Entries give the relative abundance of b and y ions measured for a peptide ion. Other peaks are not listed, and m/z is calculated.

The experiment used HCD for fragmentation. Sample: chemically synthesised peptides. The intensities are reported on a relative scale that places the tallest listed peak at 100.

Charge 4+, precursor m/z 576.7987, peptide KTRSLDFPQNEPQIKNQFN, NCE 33
133.061	100	y1
280.129	15	y2
351.201	8	b6(2+)
358.529	2	b9(3+)
386.251	2	b3
396.544	2	b10(3+)
424.735	51	b7(2+)
439.558	3	b11(3+)
446.238	2	y7(2+)
473.261	29	b8(2+)
494.764	23	y8(2+)
522.231	2	y4
537.291	51	b9(2+)
559.285	1	y9(2+)
594.312	39	b10(2+)
633.002	4	b16(3+)
650.326	26	y5
658.833	36	b11(2+)
675.689	3	b17(3+)
701.394	23	b6
707.360	5	b12(2+)
763.410	12	y6
771.389	9	b13(2+)
827.931	6	b14(2+)
848.462	24	b7
891.468	2	y7
891.979	2	b15(2+)
949.000	1	b16(2+)
988.521	9	y8
1013.029	3	b17(2+)
1073.574	4	b9

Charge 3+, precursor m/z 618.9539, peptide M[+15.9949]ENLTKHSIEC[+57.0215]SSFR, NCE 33
175.119	18	y1
277.085	24	b2
322.187	3	y2
328.645	5	y5(2+)
391.128	16	b3
409.219	9	y3
435.711	3	b7(2+)
449.708	3	y7(2+)
479.227	15	b8(2+)
496.251	34	y4
504.212	6	b4
561.753	59	y9(2+)
600.290	6	b10(2+)
625.801	15	y10(2+)
656.282	62	y5
676.325	32	y11(2+)
732.867	31	y12(2+)
785.325	100	y6
789.888	46	y13(2+)
854.410	12	y14(2+)
898.409	38	y7
985.441	78	y8
1122.500	39	y9
1250.595	5	y10
1351.642	5	y11

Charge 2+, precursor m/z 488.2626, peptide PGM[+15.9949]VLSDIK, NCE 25
147.113	19	y1
155.081	10	b2
260.197	100	y2
302.117	21	b3
375.224	3	y3
401.185	14	b4
411.225	5	y7(2+)
462.256	13	y4
514.269	13	b5
575.340	19	y5
601.301	3	b6
674.408	19	y6
716.328	76	b7
821.444	14	y7
829.412	5	b8
878.465	34	y8